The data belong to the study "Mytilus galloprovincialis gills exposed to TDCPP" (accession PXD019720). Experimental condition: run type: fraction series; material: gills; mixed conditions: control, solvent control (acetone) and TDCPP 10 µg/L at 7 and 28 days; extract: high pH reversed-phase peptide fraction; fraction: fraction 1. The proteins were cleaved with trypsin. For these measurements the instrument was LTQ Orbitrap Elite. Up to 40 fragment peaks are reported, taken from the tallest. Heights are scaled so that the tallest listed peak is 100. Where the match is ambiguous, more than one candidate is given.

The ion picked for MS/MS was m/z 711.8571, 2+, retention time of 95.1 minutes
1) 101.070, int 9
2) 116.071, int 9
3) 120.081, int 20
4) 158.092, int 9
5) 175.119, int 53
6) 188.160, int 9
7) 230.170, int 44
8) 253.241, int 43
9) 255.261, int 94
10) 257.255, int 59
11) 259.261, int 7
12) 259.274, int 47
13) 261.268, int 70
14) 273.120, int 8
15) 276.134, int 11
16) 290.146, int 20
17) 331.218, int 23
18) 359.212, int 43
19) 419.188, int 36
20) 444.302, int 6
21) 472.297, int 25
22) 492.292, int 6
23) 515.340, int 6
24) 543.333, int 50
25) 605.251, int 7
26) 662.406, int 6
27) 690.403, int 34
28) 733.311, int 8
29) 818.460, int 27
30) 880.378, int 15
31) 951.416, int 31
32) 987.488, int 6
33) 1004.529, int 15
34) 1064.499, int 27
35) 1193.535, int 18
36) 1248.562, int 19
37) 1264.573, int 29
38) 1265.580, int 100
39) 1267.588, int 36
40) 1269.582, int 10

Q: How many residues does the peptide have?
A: Length: 10 residues.

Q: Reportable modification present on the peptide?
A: Yes. The peptide carries the following: a TMT 6/10/11-plex tag on the N-terminus.

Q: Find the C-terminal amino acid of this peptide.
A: Arginine, written R.

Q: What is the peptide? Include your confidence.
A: [+229.1629]-EIAFQADEDR (high, 99%)

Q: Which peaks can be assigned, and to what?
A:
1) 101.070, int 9 Q immonium
2) 116.071, int 9 ?
3) 120.081, int 20 F immonium
4) 158.092, int 9 y1-NH3
5) 175.119, int 53 y1
6) 188.160, int 9 ?
7) 230.170, int 44 intact tag
8) 253.241, int 43 ?
9) 255.261, int 94 ?
10) 257.255, int 59 ?
11) 259.261, int 7 ?
12) 259.274, int 47 ?
13) 261.268, int 70 ?
14) 273.120, int 8 y2-NH3
15) 276.134, int 11 FQ internal
16) 290.146, int 20 y2
17) 331.218, int 23 a1
18) 359.212, int 43 b1
19) 419.188, int 36 y3
20) 444.302, int 6 a2
21) 472.297, int 25 b2
22) 492.292, int 6 ?
23) 515.340, int 6 a3
24) 543.333, int 50 b3
25) 605.251, int 7 y5
26) 662.406, int 6 a4
27) 690.403, int 34 b4
28) 733.311, int 8 y6
29) 818.460, int 27 b5
30) 880.378, int 15 y7
31) 951.416, int 31 y8
32) 987.488, int 6 ?
33) 1004.529, int 15 b7
34) 1064.499, int 27 y9
35) 1193.535, int 18 ?
36) 1248.562, int 19 ?
37) 1264.573, int 29 ?
38) 1265.580, int 100 ?
39) 1267.588, int 36 ?
40) 1269.582, int 10 ?